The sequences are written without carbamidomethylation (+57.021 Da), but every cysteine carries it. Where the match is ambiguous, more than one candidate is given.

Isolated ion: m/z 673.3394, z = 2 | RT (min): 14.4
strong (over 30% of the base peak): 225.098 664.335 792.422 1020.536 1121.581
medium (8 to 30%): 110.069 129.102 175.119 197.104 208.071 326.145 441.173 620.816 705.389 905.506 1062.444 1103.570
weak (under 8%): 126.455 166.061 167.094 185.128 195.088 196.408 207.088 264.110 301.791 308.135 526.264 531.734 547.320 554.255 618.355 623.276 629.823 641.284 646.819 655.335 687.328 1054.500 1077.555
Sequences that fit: {"SHTDLSSATTAVR": 0.99}
Formula: C54H92N18O22 | Theoretical neutral mass: 1344.6634 Da | Error: +0.7 ppm | Explained intensity: 85% | Backbone bonds with an ion: 9 of 12 | From protein: NodB homology domain-containing protein (SMACR_07866, A0A8S8ZJE6) | Position in protein: 179-191 | Taxon: Sordaria macrospora | Precursor neutral mass: 1344.664 Da | Specificity: one end was not made by the enzyme | Order not shown by the fragments: T9-V12
Matched peaks:
110.069,H immonium
175.119,y1
197.104,a2
207.088,b2-H2O
225.098,b2
308.135,b3-H2O
326.145,b3
441.173,b4
526.264,a5
547.320,y5
554.255,b5
618.355,y6
620.816,y12-H2O²⁺
623.276,b6-H2O
629.823,y12²⁺
641.284,b6
664.335,precursor-H2O²⁺
705.389,y7
792.422,y8
905.506,y9
1020.536,y10
1103.570,y11-H2O
1121.581,y11

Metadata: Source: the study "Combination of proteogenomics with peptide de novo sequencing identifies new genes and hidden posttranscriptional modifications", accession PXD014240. The analysed material came from Sordaria macrospora. Conditions of this sample: strain: R19027 (wild type); genotype: wild type; genome: PRJNA391581; material: mycelium; time: 7 days; medium: BMM liquid medium; method: trypsin digestion, pH 8. Digestion enzyme: trypsin.